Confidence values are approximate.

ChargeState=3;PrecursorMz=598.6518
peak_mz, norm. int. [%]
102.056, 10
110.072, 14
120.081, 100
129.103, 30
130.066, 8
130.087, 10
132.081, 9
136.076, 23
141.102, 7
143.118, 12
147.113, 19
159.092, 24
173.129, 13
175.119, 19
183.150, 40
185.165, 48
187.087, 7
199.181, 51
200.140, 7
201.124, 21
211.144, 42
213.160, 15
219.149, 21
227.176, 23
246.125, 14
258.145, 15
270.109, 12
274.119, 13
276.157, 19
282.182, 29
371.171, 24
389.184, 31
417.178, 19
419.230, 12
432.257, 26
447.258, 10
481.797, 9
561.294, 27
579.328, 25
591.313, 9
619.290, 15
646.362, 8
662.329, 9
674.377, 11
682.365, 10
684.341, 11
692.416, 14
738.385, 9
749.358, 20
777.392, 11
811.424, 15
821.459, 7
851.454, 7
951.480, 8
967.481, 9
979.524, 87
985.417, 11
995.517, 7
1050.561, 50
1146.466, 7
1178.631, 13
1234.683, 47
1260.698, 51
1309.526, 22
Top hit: EGTFVPLAPAHIGLDEK 99%
Modified residues: none | Monoisotopic mass: 1792.9359 Da | Intensity explained: 40% | Cleavages seen: 8 of 16 | Species: Trypanosoma brucei | Residues whose order the peaks leave open: E1-V5, P6-L7, P9-A10, G13-D15
Peak labels: 120.081 -> imm(F); 979.524 -> y9; 1260.698 -> y12; 1050.561 -> y10; 129.103 -> y1-H2O; 282.182 -> internal PLA; 561.294 -> y5; 147.113 -> y1; 417.178 -> b4-H2O; 276.157 -> y2; 811.424 -> y7; 258.145 -> y2-H2O; 110.072 -> imm(H); 270.109 -> b3-H2O; 674.377 -> y6; 130.087 -> y1-NH3; 102.056 -> a1; 130.066 -> y2-NH3++; 187.087 -> y3-H2O++

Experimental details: Source organism: Trypanosoma brucei. The sample: material: cells; time: bloodstream form. Digested with trypsin. Instrument for these spectra: Q Exactive. Peaks come from MaxQuant's processed lists, in which most multiply charged fragments are given as 1+.